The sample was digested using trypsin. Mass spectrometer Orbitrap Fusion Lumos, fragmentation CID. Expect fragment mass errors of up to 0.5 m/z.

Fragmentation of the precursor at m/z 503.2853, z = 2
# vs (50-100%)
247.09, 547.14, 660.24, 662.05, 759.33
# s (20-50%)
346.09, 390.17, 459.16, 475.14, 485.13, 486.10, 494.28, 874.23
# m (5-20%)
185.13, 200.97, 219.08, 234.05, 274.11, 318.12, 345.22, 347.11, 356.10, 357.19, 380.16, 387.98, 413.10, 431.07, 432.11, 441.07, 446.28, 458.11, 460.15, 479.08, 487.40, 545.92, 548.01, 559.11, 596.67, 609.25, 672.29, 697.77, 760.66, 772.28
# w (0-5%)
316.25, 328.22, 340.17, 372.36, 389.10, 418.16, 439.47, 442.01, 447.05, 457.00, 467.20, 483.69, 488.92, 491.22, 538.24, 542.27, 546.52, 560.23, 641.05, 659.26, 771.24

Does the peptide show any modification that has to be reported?
No, none to report.

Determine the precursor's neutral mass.
First m/z − 1.00728, then × 2: 1004.556 Da.

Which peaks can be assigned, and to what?
m/z 759.33: y7
m/z 660.24: y6
m/z 547.14: y5
m/z 247.09: b2
m/z 346.09: b3
m/z 874.23: y8
m/z 494.28: parent-H2O 2+
m/z 459.16: b4
m/z 431.07: a4
m/z 234.05: y2
m/z 441.07: b4-H2O
m/z 772.28: b7
m/z 318.12: a3
m/z 548.01: y5 isotope
m/z 659.26: b6

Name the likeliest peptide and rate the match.
#1 MDVISLISK (confidence 99%)

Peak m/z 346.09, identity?
m/z 346.09: b3, the first 3 residues (MDV), charge 1+.

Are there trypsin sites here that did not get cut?
It has none.

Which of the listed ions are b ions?
b2, b3, b4, b6 and b7.